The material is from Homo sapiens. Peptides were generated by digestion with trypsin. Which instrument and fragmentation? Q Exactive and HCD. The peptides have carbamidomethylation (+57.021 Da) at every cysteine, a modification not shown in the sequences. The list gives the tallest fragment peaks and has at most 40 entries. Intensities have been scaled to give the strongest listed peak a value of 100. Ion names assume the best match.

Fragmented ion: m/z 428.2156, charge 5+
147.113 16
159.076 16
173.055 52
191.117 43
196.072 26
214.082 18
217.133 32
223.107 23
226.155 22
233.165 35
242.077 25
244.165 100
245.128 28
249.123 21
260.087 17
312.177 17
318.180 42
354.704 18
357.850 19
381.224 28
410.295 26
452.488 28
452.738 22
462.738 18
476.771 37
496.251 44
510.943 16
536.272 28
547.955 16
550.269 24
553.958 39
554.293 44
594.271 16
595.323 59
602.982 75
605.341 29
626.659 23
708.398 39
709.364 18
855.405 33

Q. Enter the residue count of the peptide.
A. The peptide is 19 residues long.

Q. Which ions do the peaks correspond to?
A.
244.165  y2+
602.982  y15+++
595.323  y5+
173.055  b2+
496.251  y4+
554.293  y14+++ iso1
191.117  y3++
318.180  y8+++
553.958  y14+++
708.398  y6+
217.133  internal-PF-CO
245.128  internal-PF
381.224  y3+
242.077  b3-H2O+
626.659  y16+++
226.155  y2-H2O+
354.704  y6++
709.364  internal-PFIVN(deam)H
260.087  b3+
147.113  y1+
510.943  y13+++
159.076  internal-SA

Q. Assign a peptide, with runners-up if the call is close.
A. DGSAFEDGLRHPFIVN(deam)HPK [0.99]

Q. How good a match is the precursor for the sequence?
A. Theory gives m/z 428.2150; the error is then +1.3 ppm.

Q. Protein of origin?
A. Double-stranded RNA-specific adenosine deaminase (ADAR, P55265), residues 1087 to 1105.

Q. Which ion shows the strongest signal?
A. Identity of m/z 244.165: y2+ - the last 2 residues (PK), charge 1+.

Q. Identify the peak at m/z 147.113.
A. m/z 147.113 is assigned as y1+, that is, the last residue (K), charge 1+.